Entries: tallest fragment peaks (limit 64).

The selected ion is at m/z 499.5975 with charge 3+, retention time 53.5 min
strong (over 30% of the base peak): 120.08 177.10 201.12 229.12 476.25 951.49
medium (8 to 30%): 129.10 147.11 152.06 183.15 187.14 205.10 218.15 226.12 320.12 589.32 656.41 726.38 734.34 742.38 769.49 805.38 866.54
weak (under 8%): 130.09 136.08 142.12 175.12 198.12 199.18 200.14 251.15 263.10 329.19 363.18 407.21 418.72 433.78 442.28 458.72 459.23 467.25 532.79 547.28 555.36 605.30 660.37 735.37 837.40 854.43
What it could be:
1. GFDLLPQHLEEAK: 99%
Modifications: none | Chemical formula: C68H105N17O21 | Calculated mass: 1495.7671 Da | Protein match: 3-hydroxyisobutyrate dehydrogenase (mmsB, Q57CI4) | Protein positions: 29-41 | Protein's organism: Brucella abortus | Neutral mass: 1495.771 Da
Fragment matches: y1 147.11 | y2 218.15 | y5 589.32 | y6 726.38 | y7 854.43 | y8 951.49 | y8 2+ 476.25 | y9 2+ 532.79 | b2 205.10 | b3 320.12 | y1-H2O 129.10 | y1-NH3 130.09 | y2-H2O 200.14 | y2-NH3 201.12 | y7-NH3 837.40 | y7-H2O 2+ 418.72 | y8-H2O 2+ 467.25 | a2 177.10 | int PQ-CO 198.12 | int PQ 226.12 | int DL 229.12 | int HL 251.15 | int FD 263.10 | int PQH 363.18 | int PQHLE 605.30 | imm F 120.08
Probably mixed in: MPLTLIGPR/2 at m/z 499.30, with y1 175.12 | y4 442.28 | y6 656.41 | y7 769.49 | y8 866.54

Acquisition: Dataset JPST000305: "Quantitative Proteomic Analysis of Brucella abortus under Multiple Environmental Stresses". Organism: Brucella abortus. Recorded for this sample: strain: 104-M; material: cells. The proteins underwent trypsin digestion. Spectra from Q Exactive.